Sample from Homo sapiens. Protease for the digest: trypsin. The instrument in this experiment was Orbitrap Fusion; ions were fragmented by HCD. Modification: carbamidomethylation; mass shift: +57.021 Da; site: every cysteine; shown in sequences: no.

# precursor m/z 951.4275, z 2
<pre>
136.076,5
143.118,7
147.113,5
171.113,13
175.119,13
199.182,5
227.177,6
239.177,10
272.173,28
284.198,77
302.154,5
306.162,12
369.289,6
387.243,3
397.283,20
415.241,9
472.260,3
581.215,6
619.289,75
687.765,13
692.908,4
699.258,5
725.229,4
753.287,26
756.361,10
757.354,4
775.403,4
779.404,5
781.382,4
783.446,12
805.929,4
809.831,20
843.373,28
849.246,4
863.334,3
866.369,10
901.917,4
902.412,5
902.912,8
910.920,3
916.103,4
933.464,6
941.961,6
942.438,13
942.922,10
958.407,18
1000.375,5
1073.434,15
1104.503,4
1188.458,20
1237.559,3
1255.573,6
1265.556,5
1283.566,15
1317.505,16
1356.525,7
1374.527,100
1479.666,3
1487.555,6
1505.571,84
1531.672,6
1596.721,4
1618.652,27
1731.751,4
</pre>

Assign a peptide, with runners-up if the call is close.
GIIIMGEDDDSHPSEMR, 0.99

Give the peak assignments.
a2 at 143.12, b2 at 171.11, y1 at 175.12, internal-II-CO at 199.18, internal-II at 227.18, b3 at 284.20, internal-IMG at 302.15, y2 at 306.16, a4 at 369.29, b4 at 397.28, internal-IIMG at 415.24, y5 at 619.29, y12 2+ at 687.77, y13 2+ at 753.29, y14 2+ at 809.83, y7 at 843.37, y15 2+ at 866.37, y8 at 958.41, y9 at 1073.43, y10 at 1188.46, a12 at 1255.57, b12-H2O at 1265.56, b12 at 1283.57, y11 at 1317.51, y12-H2O at 1356.53, y12 at 1374.53, y13-H2O at 1487.56, y13 at 1505.57, y14 at 1618.65, y15 at 1731.75

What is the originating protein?
PITH domain-containing protein 1 (PITHD1, Q9GZP4), residues 90 to 106.

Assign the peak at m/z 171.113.
m/z 171.113 is assigned as b2, that is, the first 2 residues (GI), charge 1+.